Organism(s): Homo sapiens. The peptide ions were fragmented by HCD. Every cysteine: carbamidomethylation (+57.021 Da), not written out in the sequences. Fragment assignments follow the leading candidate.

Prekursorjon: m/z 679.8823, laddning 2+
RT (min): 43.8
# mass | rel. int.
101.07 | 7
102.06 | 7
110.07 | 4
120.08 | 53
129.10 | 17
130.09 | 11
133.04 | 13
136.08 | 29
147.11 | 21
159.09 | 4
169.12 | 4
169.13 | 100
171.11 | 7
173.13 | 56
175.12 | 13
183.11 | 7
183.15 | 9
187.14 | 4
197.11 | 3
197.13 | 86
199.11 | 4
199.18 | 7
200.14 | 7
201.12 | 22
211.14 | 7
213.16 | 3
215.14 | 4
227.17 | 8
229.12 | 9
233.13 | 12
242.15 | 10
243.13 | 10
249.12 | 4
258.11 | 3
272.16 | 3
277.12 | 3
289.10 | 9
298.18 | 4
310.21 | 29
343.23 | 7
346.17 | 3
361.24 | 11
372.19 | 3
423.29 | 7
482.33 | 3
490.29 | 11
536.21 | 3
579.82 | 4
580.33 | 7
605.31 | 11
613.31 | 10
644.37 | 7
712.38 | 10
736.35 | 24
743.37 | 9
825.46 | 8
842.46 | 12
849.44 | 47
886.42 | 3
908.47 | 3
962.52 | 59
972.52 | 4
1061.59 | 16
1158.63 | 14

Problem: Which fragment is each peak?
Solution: y1 +K at 147.11; y3 +TL at 361.24; y4 +E at 490.29; y5 +D at 605.31; y6 +M at 736.35; y7 +L at 849.44; y8 +I at 962.52; y9 +V at 1061.59; y10 +P at 1158.63; y10++ at 579.82; b2 +SL at 201.12; b3 +P at 298.18; y1-H2O at 129.10; y1-NH3 at 130.09; y3-H2O at 343.23; b2-H2O at 183.11; a2 at 173.13; internal LPV at 310.21; internal LPVI at 423.29; immonium E at 102.06

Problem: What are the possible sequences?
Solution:
- SLPVILMDETLK (confidence 99%)

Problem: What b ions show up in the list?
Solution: b2 and b3.